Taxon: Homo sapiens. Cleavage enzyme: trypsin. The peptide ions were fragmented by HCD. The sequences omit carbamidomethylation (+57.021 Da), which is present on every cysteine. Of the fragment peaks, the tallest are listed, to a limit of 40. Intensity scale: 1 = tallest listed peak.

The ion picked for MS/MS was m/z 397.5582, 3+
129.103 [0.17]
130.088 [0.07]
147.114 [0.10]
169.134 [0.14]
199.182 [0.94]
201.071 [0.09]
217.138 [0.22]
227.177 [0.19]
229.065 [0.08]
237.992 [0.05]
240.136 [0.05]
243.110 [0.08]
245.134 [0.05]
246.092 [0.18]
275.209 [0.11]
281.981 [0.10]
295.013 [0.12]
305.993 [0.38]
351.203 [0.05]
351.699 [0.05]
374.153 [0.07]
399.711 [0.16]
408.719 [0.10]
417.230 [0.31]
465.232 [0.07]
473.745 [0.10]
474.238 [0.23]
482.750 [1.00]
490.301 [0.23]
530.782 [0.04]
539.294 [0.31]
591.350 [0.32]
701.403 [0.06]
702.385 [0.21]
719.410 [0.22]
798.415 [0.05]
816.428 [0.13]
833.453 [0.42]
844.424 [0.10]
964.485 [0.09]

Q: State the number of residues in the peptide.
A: The peptide is 10 residues long.

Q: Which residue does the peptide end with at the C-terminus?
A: K, lysine.

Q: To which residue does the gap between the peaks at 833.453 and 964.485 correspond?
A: The gap comes to 131.032. The residue that fits is methionine (M), residue mass 131.040.

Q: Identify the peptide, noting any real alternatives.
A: LIMNQTSQKK (high, 99%)

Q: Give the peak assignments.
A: y1-H2O at 129.103 | y1-NH3 at 130.088 | y1 at 147.114 | a2 at 199.182 | int(IM-CO) at 217.138 | b2 at 227.177 | int(NQ) at 243.110 | int(IM) at 245.134 | int(MN) at 246.092 | y2 at 275.209 | y6-H2O 2+ at 351.203 | y6-NH3 2+ at 351.699 | int(MNQ) at 374.153 | y7-NH3 2+ at 408.719 | y7 2+ at 417.230 | y8-H2O 2+ at 473.745 | y8-NH3 2+ at 474.238 | y8 2+ at 482.750 | y4 at 490.301 | y9-NH3 2+ at 530.782 | y9 2+ at 539.294 | y5 at 591.350 | y6-H2O at 701.403 | y6-NH3 at 702.385 | y6 at 719.410 | y7-NH3 at 816.428 | y7 at 833.453 | y8 at 964.485

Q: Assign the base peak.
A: m/z 482.750 is assigned as y8 2+, that is, the last 8 residues (MNQTSQKK), charge 2+.

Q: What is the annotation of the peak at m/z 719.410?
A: The m/z 719.410 peak is y6, meaning the last 6 residues (QTSQKK), charge 1+.